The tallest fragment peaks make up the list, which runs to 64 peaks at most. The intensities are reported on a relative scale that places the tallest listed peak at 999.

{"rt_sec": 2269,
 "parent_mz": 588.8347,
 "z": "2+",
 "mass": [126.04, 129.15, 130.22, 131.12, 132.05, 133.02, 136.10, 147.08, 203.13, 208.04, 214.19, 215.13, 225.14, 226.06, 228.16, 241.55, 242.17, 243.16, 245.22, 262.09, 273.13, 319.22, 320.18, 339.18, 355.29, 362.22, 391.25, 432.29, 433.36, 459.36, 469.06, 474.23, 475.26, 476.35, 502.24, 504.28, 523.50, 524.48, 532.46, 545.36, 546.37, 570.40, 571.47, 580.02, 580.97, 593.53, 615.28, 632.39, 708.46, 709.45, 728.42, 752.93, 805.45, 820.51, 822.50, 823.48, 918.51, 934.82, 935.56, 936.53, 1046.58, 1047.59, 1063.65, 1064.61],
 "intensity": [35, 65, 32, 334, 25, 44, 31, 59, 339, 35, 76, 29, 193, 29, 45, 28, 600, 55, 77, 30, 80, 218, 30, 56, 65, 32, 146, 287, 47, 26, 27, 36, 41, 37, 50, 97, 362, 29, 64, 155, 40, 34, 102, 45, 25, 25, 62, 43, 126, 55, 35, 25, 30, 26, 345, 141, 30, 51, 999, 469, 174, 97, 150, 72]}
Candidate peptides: {"IQLNYIIGDK": "almost certain"}
Monoisotopic mass: 1175.6550 Da | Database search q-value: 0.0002 | Source protein: Uncharacterized protein (Ccel_0254, B8I561) | Protein positions: 263-272 | Species: Ruminiclostridium cellulolyticum
Fragment ions:
mz,ion
147.08,y1
262.09,y2
319.22,y3
432.29,y4
545.36,y5
708.46,y6
822.50,y7
935.56,y8
1063.65,y9
532.46,y9^2
242.17,b2
355.29,b3
632.39,b5
129.15,y1-H2O
245.22,y2-NH3
805.45,y7-NH3
918.51,y8-NH3
1046.58,y9-NH3
523.50,y9-H2O^2
225.14,b2-NH3
615.28,b5-NH3
728.42,b6-NH3
214.19,a2
580.02,prec-H2O^2
136.10,immonium Y
433.36,y4 isotope
546.37,y5 isotope
709.45,y6 isotope
823.48,y7 isotope
936.53,y8 isotope
1047.59,y9-NH3 isotope
1064.61,y9 isotope

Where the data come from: Conditions of this sample: organism: Ruminiclostridium cellulolyticum + Desulfovibrio vulgaris + Methanospirillum hungatei + Methanosaeta concilii; strain: H10 + Hildenborough + JF-1 + GP6; material: cells (quad-culture cell pellet); medium: modified VM medium with 10 g/L cellulose. Digested with trypsin. Measured on LTQ Orbitrap Elite (HCD). Fragments were measured at unit resolution, so match them within 0.5 m/z.